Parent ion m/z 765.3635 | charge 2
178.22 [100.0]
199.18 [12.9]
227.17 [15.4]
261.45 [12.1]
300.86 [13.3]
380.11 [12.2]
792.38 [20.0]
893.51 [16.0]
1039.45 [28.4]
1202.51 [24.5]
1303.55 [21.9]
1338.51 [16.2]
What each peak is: y5 792.38; y7 +SC(+57.02) 1039.45; y8 +Y 1202.51; y9 +T 1303.55; b2 +IL 227.17; a2 199.18
ID: ILTYSC(+57.02)C(+57.02)SQK(+114.04)R - 90%
PTMs: carbamidomethylation on C6, carbamidomethylation on C7 and a diglycine remnant of ubiquitin on K10 | Backbone bonds with an ion: 4 of 10 | Protein's organism: Homo sapiens | Order taken from the database: S5-C6, C7-R11

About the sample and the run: The sample under study is from Homo sapiens. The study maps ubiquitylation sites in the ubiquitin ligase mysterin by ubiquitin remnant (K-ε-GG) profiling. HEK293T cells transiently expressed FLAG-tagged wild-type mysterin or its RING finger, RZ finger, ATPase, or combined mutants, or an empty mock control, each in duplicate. Sample conditions: strain: HEK293T; material: cells; extract: K-ε-GG ubiquitin remnant peptide enrichment. Digestion: trypsin. Instrument: Orbitrap Fusion Lumos, HCD.